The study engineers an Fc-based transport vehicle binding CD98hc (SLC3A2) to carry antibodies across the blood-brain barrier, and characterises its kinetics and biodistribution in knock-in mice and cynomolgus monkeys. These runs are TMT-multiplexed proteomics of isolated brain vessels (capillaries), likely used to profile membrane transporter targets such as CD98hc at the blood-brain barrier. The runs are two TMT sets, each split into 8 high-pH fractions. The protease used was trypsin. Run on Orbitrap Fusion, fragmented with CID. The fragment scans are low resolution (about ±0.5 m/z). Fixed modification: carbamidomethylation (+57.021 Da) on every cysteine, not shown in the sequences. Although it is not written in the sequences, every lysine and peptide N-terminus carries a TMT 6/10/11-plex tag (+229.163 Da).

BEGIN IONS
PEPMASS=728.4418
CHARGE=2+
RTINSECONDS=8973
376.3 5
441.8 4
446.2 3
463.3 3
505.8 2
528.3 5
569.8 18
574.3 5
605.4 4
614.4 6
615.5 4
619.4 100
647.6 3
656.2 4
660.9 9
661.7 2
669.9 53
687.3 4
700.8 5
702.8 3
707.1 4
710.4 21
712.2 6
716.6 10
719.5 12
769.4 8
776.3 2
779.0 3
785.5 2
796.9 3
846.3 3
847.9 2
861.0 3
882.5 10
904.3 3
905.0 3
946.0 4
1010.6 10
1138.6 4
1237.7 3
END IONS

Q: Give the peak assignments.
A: y4 at 446.2 | y5 at 574.3 | y6 at 687.3 | b3 at 528.3 | b4 at 656.2 | b5 at 769.4 | b6 at 882.5 | b7 at 1010.6 | b8 at 1138.6 | b9 at 1237.7 | precursor-18^2 at 719.5

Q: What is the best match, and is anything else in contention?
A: QAVQILQQVTV - 0.99

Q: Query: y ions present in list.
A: y4, y5 and y6.

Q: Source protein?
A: Endophilin-A1 (SH3GL2, Q99962), residues 228 to 238.

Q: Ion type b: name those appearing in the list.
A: b3, b4, b5, b6, b7, b8 and b9.

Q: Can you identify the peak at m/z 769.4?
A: What appears at m/z 769.4 is b5, namely the first 5 residues (QAVQI), charge 1+.